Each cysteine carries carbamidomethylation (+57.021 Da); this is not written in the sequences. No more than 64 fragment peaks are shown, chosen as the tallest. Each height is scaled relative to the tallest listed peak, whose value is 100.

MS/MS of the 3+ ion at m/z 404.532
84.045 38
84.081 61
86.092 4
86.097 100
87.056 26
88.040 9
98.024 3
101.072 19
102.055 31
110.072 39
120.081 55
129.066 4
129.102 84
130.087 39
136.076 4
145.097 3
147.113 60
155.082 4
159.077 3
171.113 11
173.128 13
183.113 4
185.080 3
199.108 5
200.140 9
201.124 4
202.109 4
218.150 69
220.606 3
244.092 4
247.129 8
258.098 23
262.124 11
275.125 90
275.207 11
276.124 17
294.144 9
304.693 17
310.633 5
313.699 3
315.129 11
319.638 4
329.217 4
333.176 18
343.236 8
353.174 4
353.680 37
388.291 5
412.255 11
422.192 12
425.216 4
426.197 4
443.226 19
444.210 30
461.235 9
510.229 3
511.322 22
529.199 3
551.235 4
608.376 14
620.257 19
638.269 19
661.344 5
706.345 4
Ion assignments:
y1 +K 147.113
y2 +A 218.150
y3 +N[+0.9840] 333.176
y4 +Q 461.235
y6 +SL 661.344
b2 +HH 275.125
b3 +F 422.192
b4 +E 551.235
b4 2+ 276.124
b5 +S 638.269
b5 2+ 319.638
y1-H2O 129.102
y1-NH3 130.087
y2-H2O 200.140
y2-NH3 201.124
y4-H2O 443.226
y4-NH3 444.210
b5-H2O 620.257
b5-H2O 2+ 310.633
a2 247.129
internal QN[+0.9840] 244.092
internal QN[+0.9840]A 315.129
Imm-E-H2O 84.045
Imm-K-NH3 84.081
Imm-L/I 86.097
Imm-Q 101.072
Imm-E 102.055
Imm-H 110.072
Imm-F 120.081
Suggested sequence: HHFESLQN[+0.9840]AK
How sure: 0.99
Modified residues: deamidation on N8
Formula: C53H78N16O17
Theoretical neutral mass: 1210.5731 Da
Bond coverage: 8 of 9

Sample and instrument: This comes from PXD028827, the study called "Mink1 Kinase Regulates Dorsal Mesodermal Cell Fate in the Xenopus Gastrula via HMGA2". The sample was sourced from Xenopus tropicalis. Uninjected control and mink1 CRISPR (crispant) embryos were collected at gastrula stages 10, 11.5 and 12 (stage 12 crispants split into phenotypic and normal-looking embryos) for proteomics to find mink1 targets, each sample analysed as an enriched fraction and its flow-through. Recorded for this sample: material: whole embryo lysate, soluble fraction; genotype: wild type; treatment: uninjected control; time: stage 12. The peptides were measured on LTQ Orbitrap Elite.